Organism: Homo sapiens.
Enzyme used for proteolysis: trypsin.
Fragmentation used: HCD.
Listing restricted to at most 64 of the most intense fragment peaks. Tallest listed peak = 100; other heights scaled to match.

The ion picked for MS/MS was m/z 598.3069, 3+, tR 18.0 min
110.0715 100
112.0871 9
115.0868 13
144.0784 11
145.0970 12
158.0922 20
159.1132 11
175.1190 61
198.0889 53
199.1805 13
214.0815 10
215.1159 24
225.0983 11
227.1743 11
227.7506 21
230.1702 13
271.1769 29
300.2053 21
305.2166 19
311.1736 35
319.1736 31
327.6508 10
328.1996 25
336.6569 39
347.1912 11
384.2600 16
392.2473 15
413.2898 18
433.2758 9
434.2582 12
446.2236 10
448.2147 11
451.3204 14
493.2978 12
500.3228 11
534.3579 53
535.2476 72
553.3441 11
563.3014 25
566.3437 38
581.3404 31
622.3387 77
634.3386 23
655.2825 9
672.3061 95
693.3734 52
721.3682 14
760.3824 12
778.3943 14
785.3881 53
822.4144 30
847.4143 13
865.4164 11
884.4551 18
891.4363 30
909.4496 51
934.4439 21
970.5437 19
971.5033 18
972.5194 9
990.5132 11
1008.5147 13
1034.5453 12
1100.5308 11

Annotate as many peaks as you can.
  175.1190 y1 +R
  319.1736 y3 +GS
  448.2147 y4 +E
  535.2476 y5 +S
  672.3061 y6 +H
  336.6569 y6(2+)
  785.3881 y7 +L
  884.4551 y8 +V
  971.5033 y9 +S
  1100.5308 y10 +E
  392.2473 b1 +(tmtpro)-S
  493.2978 b2 +T
  622.3387 b3 +E
  693.3734 b4 +A
  822.4144 b5 +E
  909.4496 b6 +S
  1008.5147 b7 +V
  158.0922 y1-NH3
  655.2825 y6-NH3
  327.6508 y6-H2O(2+)
  891.4363 b6-H2O
  990.5132 b7-H2O
  225.0983 internal HS
  110.0715 Imm-H
  112.0871 Imm-R-NH3
  305.2166 whole tag

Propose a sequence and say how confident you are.
(tmtpro)-STEAESVLHSEGSR, 99%

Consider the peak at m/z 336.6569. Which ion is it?
m/z 336.6569 is y6(2+): the last 6 residues (HSEGSR), charge 2+.

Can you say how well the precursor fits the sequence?
The expected m/z is 598.3047, making the error +3.6 ppm.

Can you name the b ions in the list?
b1, b2, b3, b4, b5, b6 and b7.